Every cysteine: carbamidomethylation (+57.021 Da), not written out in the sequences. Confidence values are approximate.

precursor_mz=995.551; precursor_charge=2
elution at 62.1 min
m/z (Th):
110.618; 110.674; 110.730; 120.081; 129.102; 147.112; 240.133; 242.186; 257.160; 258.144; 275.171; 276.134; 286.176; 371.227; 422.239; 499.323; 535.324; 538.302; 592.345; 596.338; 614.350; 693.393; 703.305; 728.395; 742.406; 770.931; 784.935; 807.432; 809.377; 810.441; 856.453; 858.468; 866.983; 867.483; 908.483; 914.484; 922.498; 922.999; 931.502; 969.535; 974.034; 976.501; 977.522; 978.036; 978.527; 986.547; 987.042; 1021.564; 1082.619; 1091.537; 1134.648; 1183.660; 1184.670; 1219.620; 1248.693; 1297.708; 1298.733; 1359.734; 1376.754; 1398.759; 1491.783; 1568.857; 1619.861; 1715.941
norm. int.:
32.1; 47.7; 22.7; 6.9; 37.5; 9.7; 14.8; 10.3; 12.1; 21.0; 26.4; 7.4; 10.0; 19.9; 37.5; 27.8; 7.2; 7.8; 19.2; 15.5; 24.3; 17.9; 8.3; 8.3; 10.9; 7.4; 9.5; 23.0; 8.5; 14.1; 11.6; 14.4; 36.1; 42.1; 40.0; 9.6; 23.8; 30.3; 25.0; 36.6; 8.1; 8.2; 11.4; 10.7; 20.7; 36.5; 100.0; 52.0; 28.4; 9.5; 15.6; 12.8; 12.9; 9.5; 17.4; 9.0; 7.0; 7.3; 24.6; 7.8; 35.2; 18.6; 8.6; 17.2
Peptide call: KELKDQNILTNTGLFQK
How sure: near certain
PTMs: none
Chemical formula: C88H148N24O28
Calculated monoisotopic mass: 1989.0895 Da
Share of listed intensity explained: 81%
Cleavages seen: 16 of 16
Measured neutral mass: 1989.087 Da
Order not fixed by the main ion series: none
Peak identities:
120.081	imm F
129.102	y1-H2O
147.112	y1
240.133	b2-H2O
242.186	internal LK
257.160	y2-H2O
258.144	b2
275.171	y2
276.134	internal FQ
371.227	b3
422.239	y3
499.323	b4
535.324	y4
592.345	y5
596.338	b5-H2O
614.350	b5
693.393	y6
728.395	b13++
742.406	b6
784.935	b14++
807.432	y7
810.441	y14++
856.453	b7
858.468	b15++
866.983	y15++
867.483	y15++ M+1
908.483	y8
922.498	b16++
922.999	y16-NH3++
931.502	y16++
969.535	b8
986.547	precursor-H2O++
987.042	precursor-NH3++
1021.564	y9
1082.619	b9
1134.648	y10
1183.660	b10
1184.670	b10 M+1
1248.693	y11
1297.708	b11
1359.734	y12-NH3
1376.754	y12
1398.759	b12
1491.783	y13
1568.857	b14
1619.861	y14
1715.941	b15

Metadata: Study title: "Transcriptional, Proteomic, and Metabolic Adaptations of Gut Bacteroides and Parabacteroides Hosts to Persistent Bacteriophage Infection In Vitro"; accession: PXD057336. The peptides result from digestion with trypsin. Instrument: Orbitrap Exploris 480 (fragmentation by HCD).